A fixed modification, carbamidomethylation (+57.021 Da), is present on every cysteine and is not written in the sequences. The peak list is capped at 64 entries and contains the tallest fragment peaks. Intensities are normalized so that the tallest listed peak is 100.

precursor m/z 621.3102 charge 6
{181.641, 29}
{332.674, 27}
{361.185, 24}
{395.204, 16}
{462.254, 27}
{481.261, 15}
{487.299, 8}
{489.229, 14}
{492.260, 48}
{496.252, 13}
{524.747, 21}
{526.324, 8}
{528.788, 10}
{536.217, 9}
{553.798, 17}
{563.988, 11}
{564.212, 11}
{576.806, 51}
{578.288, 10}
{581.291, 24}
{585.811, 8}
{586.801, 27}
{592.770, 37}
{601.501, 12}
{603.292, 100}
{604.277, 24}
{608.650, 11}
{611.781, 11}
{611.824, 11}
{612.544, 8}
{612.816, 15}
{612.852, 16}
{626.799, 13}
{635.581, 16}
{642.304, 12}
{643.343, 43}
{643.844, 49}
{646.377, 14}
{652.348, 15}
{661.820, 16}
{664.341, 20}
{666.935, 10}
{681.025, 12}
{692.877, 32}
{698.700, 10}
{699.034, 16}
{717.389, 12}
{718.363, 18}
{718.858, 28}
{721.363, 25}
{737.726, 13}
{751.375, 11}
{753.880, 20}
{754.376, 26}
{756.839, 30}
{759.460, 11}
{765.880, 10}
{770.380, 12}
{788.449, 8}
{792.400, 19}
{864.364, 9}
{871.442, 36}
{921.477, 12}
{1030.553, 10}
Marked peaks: 395.204 [y3 +GYR], 496.252 [y4 +T], 664.341 [y6 +PA], 332.674 [y6^2+], 721.363 [y7 +G], 361.185 [y7^2+], 792.400 [y8 +A], 592.770 [y11^2+ +NDY], 642.304 [y12^2+ +V], 756.839 [y14^2+ +ND], 586.801 [b11^2+], 643.343 [b12^2+ +I], 692.877 [b13^2+ +V], 871.442 [b17^2+], 643.844 [b12^2+ isotope]
Peptide call: LTGDYLHTSAIIVGDGQVLSAVNDVNDYAGPATGYR
Est. probability: 0.90
Modified residues: none
Elemental formula: C163H252N44O56
Precursor error: -1.3 ppm
Bonds covered: 12 of 35
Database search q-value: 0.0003
Order not fixed by the main ion series: L1-I11, G14-Q17, V18-V22, N23-D24, N26-Y28, P31-A32, G34-R36

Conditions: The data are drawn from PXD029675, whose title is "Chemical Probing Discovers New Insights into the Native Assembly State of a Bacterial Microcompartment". Sample organism: Salmonella enterica subsp. enterica serovar Typhimurium str. LT2. Proteolysis: trypsin. Tandem mass spectra were obtained on Orbitrap Fusion Lumos by means of CID fragmentation.